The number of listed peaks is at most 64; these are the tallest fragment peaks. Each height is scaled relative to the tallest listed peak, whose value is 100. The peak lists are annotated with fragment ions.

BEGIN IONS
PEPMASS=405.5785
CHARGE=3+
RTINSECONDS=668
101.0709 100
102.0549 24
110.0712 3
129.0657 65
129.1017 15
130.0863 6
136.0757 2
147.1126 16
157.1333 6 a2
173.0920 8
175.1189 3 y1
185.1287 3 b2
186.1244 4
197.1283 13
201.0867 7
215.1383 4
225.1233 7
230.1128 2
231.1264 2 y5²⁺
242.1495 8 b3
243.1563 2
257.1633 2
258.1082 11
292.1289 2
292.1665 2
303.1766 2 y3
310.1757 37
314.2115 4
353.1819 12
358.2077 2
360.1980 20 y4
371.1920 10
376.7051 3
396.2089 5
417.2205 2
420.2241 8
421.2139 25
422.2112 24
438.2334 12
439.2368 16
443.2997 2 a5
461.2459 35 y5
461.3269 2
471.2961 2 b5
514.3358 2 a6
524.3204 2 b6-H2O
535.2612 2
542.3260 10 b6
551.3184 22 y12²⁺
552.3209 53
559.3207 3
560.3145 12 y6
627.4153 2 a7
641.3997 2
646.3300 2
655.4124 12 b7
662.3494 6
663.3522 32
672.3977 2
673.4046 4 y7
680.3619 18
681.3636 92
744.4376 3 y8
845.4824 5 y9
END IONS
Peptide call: LAGKTAIVTGAGR
Reliability: 99%
Modifications: none | Formula: C52H95N17O16 | Theoretical neutral mass: 1213.7143 Da | Mass error: -0.5 ppm | Matched intensity: 19% | Bonds covered: 11 of 12 | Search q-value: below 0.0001 | Protein match: 3-oxoacyl-[acyl-carrier-protein] reductase (Amuc_0994, B2UQT7) | Organism: Akkermansia muciniphila | Measured neutral mass: 1213.714 Da | Order not fixed by the main ion series: A11-G12

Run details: The analysed material came from Akkermansia muciniphila ATCC BAA-835. Sample conditions: strain: MucT (ATCC BAA-835); material: cells; medium: basal medium; treatment: vehicle control; time: 21 h. The digestion used trypsin. The measurements used Orbitrap Exploris 480 as the mass spectrometer and HCD for fragmentation.